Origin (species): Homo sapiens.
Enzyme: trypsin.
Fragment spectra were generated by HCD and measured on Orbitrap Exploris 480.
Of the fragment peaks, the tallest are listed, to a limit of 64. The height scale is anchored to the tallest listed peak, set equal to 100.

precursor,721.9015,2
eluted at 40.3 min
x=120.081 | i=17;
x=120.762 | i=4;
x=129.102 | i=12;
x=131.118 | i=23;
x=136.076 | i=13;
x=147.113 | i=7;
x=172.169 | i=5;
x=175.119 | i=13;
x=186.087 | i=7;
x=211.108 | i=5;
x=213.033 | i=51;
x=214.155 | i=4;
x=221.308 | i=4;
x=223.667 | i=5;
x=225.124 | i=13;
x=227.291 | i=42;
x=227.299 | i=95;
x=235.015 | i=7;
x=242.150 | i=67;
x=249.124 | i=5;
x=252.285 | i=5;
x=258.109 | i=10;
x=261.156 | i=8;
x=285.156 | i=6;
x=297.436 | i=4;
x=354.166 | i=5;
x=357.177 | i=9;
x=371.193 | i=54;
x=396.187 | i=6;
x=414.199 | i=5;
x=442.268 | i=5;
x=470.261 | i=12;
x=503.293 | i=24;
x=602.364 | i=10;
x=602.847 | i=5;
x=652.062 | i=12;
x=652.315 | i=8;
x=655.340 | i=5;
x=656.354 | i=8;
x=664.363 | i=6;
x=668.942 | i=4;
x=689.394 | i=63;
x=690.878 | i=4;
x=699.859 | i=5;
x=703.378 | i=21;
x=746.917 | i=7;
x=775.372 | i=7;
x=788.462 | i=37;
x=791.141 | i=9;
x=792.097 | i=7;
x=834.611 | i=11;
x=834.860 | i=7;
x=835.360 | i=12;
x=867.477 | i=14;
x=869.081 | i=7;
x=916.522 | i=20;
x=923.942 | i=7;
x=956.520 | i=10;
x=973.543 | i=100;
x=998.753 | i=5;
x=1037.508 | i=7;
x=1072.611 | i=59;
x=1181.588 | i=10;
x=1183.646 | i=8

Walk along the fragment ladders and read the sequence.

The neutral mass is 1441.788 Da for the 2+ precursor at m/z 721.9015.

Here is the y series, read from the C-terminus and starting from water plus a proton (19.018):
y1 175.119: +156.101 = R
y? 503.293: +328.174 = residues left unassigned
y? 602.364: +99.071 = V
y? 689.394: +87.030 = S
y? 788.462: +99.068 = V
y? 916.522: +128.060 = Q
y? 973.543: +57.021 = G
y? 1072.611: +99.068 = V
Step from the final y ion to the whole peptide (MH+): 370.18 = residues left unassigned

b series, reading in from the N-terminus, initial value a proton (1.007):
b2 242.150: +241.143 = a gap that fits L/I + Q (order open)
b3 371.193: +129.043 = E
b4 470.261: +99.068 = V
b6 655.340: +185.079 = a gap that fits A + N, or G + Q (order open)

Together the steps give <gap 241.143>EVGQVSV<gap 328.174>R, with each open stretch written as its mass.

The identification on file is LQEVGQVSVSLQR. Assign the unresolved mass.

241.143 = LQ (calculated 241.143)
328.174 = SLQ (calculated 328.175)
Peptide mass: 1441.789 Da (calculated).

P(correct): 99%
Fragment matches:
m/z 175.119: y1+
m/z 186.087: GQ internal
m/z 214.155: a2+
m/z 225.124: b2-NH3+
m/z 242.150: b2+
m/z 258.109: QE internal
m/z 285.156: VGQ internal
m/z 354.166: b3-NH3+
m/z 357.177: QEV internal
m/z 371.193: b3+
m/z 414.199: QEVG internal
m/z 442.268: a4+
m/z 470.261: b4+
m/z 503.293: y4+
m/z 602.364: y5+
m/z 655.340: b6+
m/z 656.354: y12-H2O++
m/z 689.394: y6+
m/z 788.462: y7+
m/z 916.522: y8+
m/z 956.520: y9-NH3+
m/z 973.543: y9+
m/z 1072.611: y10+
m/z 1183.646: y11-H2O+